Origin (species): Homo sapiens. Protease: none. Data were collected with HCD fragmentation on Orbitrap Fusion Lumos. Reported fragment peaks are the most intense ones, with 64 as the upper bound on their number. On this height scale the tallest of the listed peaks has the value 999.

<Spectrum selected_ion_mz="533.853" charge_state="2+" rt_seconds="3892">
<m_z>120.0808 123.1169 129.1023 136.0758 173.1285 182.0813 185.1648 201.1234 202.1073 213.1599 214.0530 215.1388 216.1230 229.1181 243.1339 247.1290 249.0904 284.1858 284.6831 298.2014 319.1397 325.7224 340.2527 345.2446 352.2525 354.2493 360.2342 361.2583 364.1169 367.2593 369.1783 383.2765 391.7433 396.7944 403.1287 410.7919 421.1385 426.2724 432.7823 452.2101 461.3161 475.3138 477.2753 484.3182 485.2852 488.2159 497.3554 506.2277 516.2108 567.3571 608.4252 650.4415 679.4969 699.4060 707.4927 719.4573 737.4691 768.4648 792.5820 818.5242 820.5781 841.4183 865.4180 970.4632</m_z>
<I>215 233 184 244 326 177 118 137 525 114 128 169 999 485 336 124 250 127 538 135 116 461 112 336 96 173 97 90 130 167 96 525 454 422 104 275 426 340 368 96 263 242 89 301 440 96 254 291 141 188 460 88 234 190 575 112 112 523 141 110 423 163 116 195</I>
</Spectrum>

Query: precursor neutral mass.
With 1.00728 as the proton mass, (m/z − 1.00728) × 2 = 1065.691 Da.

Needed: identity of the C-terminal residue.
Residue: valine (V).

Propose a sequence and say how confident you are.
RILPKVLEV
Est. probability: 99%

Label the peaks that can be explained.
707.4927 -> b6, 383.2765 -> b3, 229.1181 -> y2-H2O, 608.4252 -> b5, 820.5781 -> b7, 345.2446 -> b6-H2O 2+, 410.7919 -> b7 2+, 475.3138 -> b8 2+, 679.4969 -> a6, 354.2493 -> b6 2+, 792.5820 -> a7, 247.1290 -> y2

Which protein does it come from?
Cytosolic 10-formyltetrahydrofolate dehydrogenase (ALDH1L1, O75891), residues 333 to 341.

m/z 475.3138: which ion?
The annotation at m/z 475.3138 is b8 2+, which stands for the first 8 residues (RILPKVLE), charge 2+.

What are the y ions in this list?
y2.

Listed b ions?
b3, b5, b6, b7 and b8.